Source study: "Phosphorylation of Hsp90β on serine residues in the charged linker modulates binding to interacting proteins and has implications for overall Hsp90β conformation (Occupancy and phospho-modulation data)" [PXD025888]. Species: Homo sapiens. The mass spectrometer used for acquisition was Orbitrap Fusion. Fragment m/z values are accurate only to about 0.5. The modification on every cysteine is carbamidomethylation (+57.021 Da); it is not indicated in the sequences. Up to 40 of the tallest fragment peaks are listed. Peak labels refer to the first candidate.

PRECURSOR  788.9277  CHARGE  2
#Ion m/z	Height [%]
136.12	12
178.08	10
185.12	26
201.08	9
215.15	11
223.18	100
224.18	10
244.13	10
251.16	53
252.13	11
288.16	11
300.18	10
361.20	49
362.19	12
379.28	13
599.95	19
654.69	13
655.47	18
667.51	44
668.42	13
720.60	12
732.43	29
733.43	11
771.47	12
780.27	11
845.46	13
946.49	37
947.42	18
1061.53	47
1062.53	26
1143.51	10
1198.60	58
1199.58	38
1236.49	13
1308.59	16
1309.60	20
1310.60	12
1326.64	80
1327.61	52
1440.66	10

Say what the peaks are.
[(185.12, "y1 +R(+10)"), (946.49, "y8"), (1061.53, "y9 +D"), (1198.60, "y10 +H"), (599.95, "y10^2"), (1326.64, "y11 +Q"), (720.60, "y12^2 +I"), (251.16, "b2 +HI"), (379.28, "b3 +Q"), (1308.59, "y11-H2O"), (1309.60, "y11-NH3"), (361.20, "b3-H2O"), (223.18, "a2"), (732.43, "y6 or b6"), (845.46, "b7 or y7"), (136.12, "imm. Y"), (947.42, "y8 iso1"), (1062.53, "y9 iso1"), (1199.58, "y10 iso1"), (1310.60, "y11-NH3 iso1"), (1327.61, "y11 iso1")]

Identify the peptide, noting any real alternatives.
HIQHDTIGYLLTR(+10)
How sure: almost certain, 99%
Other candidates: none found

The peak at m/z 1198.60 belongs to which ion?
m/z 1198.60 is due to y10, that is, the last 10 residues (HDTIGYLLTR), charge 1+.